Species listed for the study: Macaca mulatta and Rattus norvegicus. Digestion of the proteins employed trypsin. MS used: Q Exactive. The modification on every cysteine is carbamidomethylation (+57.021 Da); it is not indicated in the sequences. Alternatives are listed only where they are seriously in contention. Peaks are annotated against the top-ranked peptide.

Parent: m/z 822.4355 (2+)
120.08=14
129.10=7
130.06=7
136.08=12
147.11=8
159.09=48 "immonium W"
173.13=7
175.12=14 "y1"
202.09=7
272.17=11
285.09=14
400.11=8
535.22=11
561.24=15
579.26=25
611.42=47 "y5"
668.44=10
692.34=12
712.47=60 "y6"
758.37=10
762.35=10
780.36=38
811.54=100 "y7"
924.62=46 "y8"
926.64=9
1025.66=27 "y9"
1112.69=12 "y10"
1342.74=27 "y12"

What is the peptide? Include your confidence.
WDDDSTIVTPIILR
Confidence: high, 99%